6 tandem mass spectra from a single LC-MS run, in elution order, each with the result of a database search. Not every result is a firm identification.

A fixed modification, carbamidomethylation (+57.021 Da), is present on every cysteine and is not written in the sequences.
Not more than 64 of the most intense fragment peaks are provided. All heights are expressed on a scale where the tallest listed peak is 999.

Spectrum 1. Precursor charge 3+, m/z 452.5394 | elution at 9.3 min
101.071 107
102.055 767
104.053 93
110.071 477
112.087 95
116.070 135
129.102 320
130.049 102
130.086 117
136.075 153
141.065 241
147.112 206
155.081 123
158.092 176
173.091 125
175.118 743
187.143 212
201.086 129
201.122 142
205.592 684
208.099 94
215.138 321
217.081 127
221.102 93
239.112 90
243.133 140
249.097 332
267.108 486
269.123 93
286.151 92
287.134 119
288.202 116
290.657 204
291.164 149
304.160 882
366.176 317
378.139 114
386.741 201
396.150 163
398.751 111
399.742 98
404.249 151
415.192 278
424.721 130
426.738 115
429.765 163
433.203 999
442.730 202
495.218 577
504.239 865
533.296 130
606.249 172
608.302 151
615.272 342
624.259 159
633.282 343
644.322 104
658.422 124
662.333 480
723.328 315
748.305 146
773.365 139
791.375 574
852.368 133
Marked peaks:
imm E	102.055
imm H	110.071
imm R-NH3	112.087
y(1)-NH3	158.092
EA-CO internal	173.091
y(1)	175.118
EA internal	201.086
a(2)	201.122
y(3)-H2O^2	208.099
EL-CO internal	215.138
Q(deam)H-CO internal	239.112
EL internal	243.133
Q(deam)H internal	267.108
y(2)-H2O	286.151
y(2)-NH3	287.134
y(2)	304.160
b(3)	366.176
Q(deam)HE-H2O internal	378.139
Q(deam)HE internal	396.150
y(3)-H2O	415.192
y(3)	433.203
b(4)	495.218
y(4)	504.239
b(5)	608.302
y(5)-H2O	615.272
y(5)	633.282
b(6)	723.328
y(6)	748.305
b(7)	852.368
Proposed sequence: VQ(deam)HELDEAEER - 95%

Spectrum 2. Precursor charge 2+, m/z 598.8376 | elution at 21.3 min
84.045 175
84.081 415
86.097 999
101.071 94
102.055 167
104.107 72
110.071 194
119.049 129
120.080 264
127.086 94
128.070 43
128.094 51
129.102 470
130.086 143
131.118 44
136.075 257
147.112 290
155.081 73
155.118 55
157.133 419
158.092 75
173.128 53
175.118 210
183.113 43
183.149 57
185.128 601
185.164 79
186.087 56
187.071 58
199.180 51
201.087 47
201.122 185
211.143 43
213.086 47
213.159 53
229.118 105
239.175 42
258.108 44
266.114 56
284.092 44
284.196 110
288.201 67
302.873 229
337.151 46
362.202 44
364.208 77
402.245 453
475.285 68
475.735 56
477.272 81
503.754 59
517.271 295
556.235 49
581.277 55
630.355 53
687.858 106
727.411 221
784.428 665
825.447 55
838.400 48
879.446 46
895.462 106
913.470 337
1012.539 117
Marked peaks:
imm E-H2O	84.045
imm L/I	86.097
imm E	102.055
GP-CO internal	127.086
GP internal	155.081
a(2)	157.133
y(1)-NH3	158.092
y(1)	175.118
PL-CO internal	183.149
b(2)	185.128
LV-CO internal	185.164
EG internal	187.071
VE-CO internal	201.122
PL internal	211.143
LV internal	213.159
VE internal	229.118
b(3)	284.196
y(2)	288.201
y(6)^2	364.208
y(3)	402.245
y(4)	517.271
y(5)	630.355
y(6)	727.411
y(7)	784.428
y(8)-H2O	895.462
y(8)	913.470
y(9)	1012.539
Proposed sequence: ALVEGPLN(deam)NLR - 85%

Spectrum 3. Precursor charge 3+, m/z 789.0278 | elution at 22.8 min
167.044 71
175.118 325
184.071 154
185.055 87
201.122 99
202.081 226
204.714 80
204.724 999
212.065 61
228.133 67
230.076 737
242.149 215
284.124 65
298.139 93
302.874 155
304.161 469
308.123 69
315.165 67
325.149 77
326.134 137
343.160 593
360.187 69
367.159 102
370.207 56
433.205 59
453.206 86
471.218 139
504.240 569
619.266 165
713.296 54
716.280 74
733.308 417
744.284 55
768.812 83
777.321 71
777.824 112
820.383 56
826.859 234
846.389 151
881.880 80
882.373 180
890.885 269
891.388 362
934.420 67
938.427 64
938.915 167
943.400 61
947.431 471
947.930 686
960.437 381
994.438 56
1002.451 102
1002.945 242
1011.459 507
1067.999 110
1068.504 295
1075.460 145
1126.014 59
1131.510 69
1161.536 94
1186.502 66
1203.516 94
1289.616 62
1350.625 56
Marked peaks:
y(1)	175.118
a(2)	202.081
b(2)-H2O	212.065
b(2)	230.076
y(2)	304.161
a(3)	315.165
b(3)-H2O	325.149
b(3)-NH3	326.134
b(3)	343.160
QLQ internal	370.207
y(3)	433.205
b(4)-H2O	453.206
b(4)	471.218
y(4)	504.240
y(5)	619.266
y(15)-NH3^2	881.880
y(15)-NH3^2 M+1	882.373
y(17)-NH3^2	1002.451
y(17)-NH3^2 M+1	1002.945
Proposed sequence: NDLQLQVQSETEN(deam)LMDAEER selected as M+2 - 40%; or NDLQLQVQ(deam)SETENLMDAEER selected as M+2 - 25%; or NDLQLQ(deam)VQSETENLMDAEER selected as M+2 - 20%

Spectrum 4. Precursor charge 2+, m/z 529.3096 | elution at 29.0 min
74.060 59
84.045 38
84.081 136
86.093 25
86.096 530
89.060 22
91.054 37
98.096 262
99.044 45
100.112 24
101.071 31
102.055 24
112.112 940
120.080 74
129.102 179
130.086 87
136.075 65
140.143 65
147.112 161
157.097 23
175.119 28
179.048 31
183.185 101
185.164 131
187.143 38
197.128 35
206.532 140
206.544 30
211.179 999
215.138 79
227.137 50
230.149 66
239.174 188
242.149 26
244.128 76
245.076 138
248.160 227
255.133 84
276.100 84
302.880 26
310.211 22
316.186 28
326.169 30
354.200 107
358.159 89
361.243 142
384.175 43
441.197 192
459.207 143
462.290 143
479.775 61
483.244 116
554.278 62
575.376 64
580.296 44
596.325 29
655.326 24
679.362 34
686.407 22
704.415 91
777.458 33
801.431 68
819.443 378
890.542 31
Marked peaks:
imm T	74.060
imm E-H2O	84.045
imm K-NH3	84.081
imm L/I	86.096
a(1)	98.096
imm E	102.055
y(1)-H2O	129.102
y(1)-NH3	130.086
y(1)	147.112
LT-CO internal	187.143
LT-H2O internal	197.128
a(2)	211.179
LT internal	215.138
y(2)-H2O	230.149
b(2)	239.174
DE internal	245.076
y(2)	248.160
TLT internal	316.186
b(3)	354.200
LDE internal	358.159
y(3)	361.243
DELT internal	459.207
y(4)	462.290
b(4)	483.244
y(5)	575.376
b(5)	596.325
b(6)-H2O	679.362
y(6)-H2O	686.407
y(6)	704.415
y(7)-H2O	801.431
y(7)	819.443
Proposed sequence: (+26)-VLDELTLTK - 75%

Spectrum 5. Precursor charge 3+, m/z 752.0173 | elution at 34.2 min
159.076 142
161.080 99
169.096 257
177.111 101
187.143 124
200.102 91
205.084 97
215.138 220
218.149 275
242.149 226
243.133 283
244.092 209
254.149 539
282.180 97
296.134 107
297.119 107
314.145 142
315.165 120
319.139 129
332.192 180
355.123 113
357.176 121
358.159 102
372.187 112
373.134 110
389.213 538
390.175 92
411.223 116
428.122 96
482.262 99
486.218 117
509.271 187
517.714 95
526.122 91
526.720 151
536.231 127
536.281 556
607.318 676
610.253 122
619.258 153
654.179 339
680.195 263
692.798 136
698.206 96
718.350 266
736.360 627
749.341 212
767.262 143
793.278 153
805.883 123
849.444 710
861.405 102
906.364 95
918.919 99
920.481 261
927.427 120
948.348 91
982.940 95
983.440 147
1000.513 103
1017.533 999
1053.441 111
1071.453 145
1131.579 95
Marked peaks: no ion series assigned
Proposed sequence: unknown

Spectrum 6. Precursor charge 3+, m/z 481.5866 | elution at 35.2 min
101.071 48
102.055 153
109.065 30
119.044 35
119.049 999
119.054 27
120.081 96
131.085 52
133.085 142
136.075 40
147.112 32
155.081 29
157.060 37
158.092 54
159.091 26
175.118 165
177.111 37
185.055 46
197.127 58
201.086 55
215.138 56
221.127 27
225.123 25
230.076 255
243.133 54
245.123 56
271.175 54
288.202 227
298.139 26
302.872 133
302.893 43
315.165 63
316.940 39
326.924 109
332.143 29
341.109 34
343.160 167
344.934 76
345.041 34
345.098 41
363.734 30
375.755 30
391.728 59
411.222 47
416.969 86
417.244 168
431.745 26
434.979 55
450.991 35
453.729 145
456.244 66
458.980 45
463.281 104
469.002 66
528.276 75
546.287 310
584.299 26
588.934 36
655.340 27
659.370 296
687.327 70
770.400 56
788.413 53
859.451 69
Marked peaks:
imm Q	101.071
imm E	102.055
y(1)-NH3	158.092
y(1)	175.118
b(2)	230.076
y(2)-NH3	271.175
y(2)	288.202
a(3)	315.165
b(3)	343.160
y(3)	417.244
b(4)	456.244
y(4)-H2O	528.276
y(4)	546.287
b(5)	584.299
b(6)	655.340
y(5)	659.370
y(6)-H2O	770.400
y(6)	788.413
y(7)	859.451
Proposed sequence: N(deam)NLLQAELEELR - 65%; or NN(deam)LLQAELEELR - 30%

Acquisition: The analysed material came from Mus musculus. Heart lysates in RIPA buffer immunoprecipitated with anti-DBT, anti-MCCA or IgG on protein G beads; tryptic peptides analysed label-free by nanoLC C18 on Q Exactive HF, positive ESI, data-dependent acquisition. Experimental condition: treatment: anti-DBT antibody pull-down. Digestion protease: trypsin. Fragmentation was done with HCD.